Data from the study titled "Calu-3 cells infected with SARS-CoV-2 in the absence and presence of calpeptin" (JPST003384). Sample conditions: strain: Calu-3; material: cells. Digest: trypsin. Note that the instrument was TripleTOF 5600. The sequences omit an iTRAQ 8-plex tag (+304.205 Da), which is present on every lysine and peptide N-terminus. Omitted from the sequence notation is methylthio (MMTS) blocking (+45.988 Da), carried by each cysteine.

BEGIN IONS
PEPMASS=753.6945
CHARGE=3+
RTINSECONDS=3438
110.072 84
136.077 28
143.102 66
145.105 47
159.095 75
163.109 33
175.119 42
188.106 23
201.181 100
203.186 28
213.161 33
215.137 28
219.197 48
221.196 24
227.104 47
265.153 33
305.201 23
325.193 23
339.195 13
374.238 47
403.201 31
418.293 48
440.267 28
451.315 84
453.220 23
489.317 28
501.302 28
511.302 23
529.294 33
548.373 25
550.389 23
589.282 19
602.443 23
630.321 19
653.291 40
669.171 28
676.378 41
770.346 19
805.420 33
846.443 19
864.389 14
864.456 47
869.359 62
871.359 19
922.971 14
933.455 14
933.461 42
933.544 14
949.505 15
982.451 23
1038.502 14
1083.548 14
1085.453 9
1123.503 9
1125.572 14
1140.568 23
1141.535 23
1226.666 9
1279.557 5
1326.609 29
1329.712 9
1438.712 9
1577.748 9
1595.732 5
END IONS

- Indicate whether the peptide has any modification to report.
  None.

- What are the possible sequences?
  SHFEQWGTLTDCVVMR
Conf.: near certain, 99%

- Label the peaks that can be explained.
  110.072 immonium H
159.095 immonium W
175.119 y1
265.153 b2++
501.302 a2
511.302 b2-H2O
529.294 b2
630.321 b8-H2O++
653.291 y5
676.378 b3
805.420 b4
869.359 y7
933.461 b5
982.451 y8
1123.503 y10-NH3
1326.609 y11

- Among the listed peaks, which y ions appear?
  y1, y5, y7, y8 and y11.

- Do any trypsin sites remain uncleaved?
  Missed cleavages: none.